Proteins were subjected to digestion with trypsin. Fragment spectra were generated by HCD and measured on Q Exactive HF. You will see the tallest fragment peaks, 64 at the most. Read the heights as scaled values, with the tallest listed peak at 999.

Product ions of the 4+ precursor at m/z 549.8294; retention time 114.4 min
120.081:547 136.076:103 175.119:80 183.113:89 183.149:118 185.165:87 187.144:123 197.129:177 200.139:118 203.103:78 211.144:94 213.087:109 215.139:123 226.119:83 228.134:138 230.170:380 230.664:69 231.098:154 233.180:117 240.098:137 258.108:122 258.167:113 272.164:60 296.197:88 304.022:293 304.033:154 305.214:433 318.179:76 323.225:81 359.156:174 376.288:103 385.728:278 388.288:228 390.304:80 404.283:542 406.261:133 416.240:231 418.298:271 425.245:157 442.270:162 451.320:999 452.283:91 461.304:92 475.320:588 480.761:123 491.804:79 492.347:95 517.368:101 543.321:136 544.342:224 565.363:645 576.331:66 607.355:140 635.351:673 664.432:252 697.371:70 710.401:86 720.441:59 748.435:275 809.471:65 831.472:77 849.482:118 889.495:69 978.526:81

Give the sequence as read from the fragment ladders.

Precursor m/z 549.8294 at 4+ works out to 2195.288 Da neutral mass.

For the y series, read from the C-terminus and start from water plus a proton (19.018):
y1 451.320: +432.302 = K(+304.21)
y2 565.363: +114.043 = N
y3 664.432: +99.069 = V
From the last y ion to the whole peptide (MH+): 1531.86 = unidentified residues

We read the b series from the N-terminus, starting from a proton (1.007):
b1 404.283: +403.276 = V with the terminal +304.21
b2 475.320: +71.037 = A
b3 635.351: +160.031 = C(+57.02)
b4 748.435: +113.084 = L/I
b5 849.482: +101.047 = T
b6 978.526: +129.044 = E

Between the cleavages of b 978.526 and y 664.432, by the precursor mass: 554.35 = unidentified residues

Putting the steps together: [+304.2071]-VAC[+57.0215]LTE[554.35]VNK[+304.2071]. This is not a full sequence. Mass does not tell L from I, so L stands for either.

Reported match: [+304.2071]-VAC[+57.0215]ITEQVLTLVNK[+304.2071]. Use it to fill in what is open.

Gap 554.35 -> QVLTL (554.343)
Its calculated mass is 2195.284 Da, and the precursor gives 2195.288.

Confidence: very strong
Peak assignments:
y1 451.320
y2 565.363
y3 664.432
b1 404.283
b2 475.320
b3 635.351
b4 748.435
b5 849.482
b6 978.526
b5-H2O 831.472
a1 376.288
a3 607.355
a4 720.441
TEQ internal 359.156
tag ion 305.214